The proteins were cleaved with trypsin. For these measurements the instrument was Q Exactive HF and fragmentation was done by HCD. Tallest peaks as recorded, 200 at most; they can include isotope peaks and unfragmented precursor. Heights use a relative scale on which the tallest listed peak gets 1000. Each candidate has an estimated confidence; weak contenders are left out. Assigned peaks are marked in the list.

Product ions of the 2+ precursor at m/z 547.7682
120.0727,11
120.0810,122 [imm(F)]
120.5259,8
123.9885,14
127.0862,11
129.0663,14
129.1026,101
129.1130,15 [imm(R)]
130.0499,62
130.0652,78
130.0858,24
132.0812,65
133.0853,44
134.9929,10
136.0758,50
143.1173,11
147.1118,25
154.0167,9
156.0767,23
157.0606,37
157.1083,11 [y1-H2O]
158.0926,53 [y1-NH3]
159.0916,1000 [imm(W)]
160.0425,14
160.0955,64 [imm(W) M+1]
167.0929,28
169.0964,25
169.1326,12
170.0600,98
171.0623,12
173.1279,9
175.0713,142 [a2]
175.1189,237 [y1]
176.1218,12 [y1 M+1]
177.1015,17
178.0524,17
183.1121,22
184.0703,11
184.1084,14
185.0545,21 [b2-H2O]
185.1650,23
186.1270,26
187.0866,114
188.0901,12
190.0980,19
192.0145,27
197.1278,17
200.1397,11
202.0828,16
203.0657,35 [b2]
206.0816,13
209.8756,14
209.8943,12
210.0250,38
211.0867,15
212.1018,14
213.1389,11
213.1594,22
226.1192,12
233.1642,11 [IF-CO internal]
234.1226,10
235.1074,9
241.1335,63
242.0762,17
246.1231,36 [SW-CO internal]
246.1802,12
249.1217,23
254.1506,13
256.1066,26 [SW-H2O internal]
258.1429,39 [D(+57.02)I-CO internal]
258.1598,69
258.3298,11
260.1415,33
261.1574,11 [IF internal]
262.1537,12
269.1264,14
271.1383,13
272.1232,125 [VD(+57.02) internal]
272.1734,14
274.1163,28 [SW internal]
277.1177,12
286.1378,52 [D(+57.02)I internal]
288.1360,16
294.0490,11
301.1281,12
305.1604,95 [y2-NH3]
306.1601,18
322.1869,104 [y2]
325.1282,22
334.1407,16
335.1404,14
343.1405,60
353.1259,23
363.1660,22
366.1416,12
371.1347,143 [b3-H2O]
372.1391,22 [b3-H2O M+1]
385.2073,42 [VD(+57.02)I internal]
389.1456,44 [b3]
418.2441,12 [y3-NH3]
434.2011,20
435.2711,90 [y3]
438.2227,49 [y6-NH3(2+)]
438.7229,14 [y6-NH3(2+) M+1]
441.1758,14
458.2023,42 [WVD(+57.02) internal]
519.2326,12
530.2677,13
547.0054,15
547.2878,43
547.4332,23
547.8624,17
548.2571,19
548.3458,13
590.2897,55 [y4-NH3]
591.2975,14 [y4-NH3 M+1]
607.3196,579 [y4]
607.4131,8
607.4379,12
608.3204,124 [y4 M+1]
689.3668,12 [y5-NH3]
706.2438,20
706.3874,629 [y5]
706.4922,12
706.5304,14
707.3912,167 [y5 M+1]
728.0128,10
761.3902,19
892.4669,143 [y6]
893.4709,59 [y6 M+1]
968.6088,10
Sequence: DSWVD(+57.02)IFR (90%)
Modified residues: carbamidomethylation on D5
Chemical formula: C50H71N13O15
Monoisotopic mass: 1093.5193 Da
Mass error: +2.4 ppm
Explained intensity: 68%
Bonds covered: 6 of 7
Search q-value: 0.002
Residues whose order the peaks leave open: D1-S2